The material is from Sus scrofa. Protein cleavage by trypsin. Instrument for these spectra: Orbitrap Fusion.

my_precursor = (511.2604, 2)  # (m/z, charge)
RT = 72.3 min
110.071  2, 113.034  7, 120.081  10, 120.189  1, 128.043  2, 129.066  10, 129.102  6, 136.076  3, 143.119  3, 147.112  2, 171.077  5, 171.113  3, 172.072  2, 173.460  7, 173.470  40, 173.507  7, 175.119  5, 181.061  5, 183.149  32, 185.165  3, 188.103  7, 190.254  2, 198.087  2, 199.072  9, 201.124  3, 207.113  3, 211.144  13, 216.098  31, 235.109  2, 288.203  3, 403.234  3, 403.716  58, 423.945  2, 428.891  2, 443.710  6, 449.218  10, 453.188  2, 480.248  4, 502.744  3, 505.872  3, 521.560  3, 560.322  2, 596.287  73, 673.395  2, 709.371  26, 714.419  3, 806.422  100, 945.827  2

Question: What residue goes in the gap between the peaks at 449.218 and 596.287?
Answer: Subtraction gives 147.069, which matches the residue mass of phenylalanine (F) (147.068).

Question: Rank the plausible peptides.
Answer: TNPIFC(+58.01)IR (confidence 0.99)

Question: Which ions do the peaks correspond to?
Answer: imm. F 120.081, y1 175.119, internal-PI-CO 183.149, a2 188.103, b2-H2O 198.087, b2-NH3 199.072, internal-PI 211.144, b2 216.098, y2 288.203, y6++ 403.716, y3 449.218, precursor-NH3++ 502.744, y4 596.287, y5 709.371, y6 806.422

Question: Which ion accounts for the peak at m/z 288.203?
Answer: The peak at m/z 288.203 is y2: the last 2 residues (IR), charge 1+.

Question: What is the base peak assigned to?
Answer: m/z 806.422 is y6: the last 6 residues (PIFCIR), charge 1+.

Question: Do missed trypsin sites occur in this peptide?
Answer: None were missed.